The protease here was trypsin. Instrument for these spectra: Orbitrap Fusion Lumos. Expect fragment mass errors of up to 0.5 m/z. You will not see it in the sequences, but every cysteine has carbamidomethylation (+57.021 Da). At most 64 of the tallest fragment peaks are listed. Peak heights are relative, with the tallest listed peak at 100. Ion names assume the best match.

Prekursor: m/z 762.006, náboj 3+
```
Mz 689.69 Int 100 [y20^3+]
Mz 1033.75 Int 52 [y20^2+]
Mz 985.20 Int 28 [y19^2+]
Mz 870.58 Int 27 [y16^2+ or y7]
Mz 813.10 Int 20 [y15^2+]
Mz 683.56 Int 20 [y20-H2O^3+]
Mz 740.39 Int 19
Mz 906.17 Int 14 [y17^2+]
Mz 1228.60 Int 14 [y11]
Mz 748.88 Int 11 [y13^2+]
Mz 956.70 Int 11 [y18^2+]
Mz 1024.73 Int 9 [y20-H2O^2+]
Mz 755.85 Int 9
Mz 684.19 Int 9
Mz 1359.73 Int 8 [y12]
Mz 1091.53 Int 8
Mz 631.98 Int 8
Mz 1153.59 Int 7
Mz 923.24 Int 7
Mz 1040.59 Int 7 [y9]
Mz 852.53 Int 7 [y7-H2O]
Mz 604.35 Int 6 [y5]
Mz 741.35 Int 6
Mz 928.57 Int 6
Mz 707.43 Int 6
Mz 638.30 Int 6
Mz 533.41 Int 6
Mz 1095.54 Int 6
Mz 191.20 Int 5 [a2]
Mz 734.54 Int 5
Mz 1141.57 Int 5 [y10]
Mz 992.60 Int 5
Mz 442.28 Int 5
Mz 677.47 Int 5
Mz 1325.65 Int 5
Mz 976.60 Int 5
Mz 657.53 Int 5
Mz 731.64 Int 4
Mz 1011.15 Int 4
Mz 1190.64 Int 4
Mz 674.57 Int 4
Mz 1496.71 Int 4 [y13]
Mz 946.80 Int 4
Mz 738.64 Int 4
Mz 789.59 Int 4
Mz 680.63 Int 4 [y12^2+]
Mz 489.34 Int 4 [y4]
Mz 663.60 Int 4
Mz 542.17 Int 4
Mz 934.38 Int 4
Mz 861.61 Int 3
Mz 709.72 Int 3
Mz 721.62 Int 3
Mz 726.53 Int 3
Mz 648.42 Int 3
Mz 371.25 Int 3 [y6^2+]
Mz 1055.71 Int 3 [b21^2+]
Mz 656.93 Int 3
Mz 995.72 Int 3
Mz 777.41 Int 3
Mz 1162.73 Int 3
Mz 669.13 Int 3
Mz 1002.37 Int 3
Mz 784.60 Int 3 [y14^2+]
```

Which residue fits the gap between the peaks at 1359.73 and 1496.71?
The spacing of 136.98 matches histidine (H), whose residue mass is 137.06.

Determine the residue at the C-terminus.
Arginine, symbol R.

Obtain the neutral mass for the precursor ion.
First m/z − 1.00728, then × 3: 2282.996 Da.

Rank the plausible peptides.
AFPGTADGAHMSTGLEHDEQGR
Probability: 0.99

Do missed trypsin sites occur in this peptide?
No missed sites.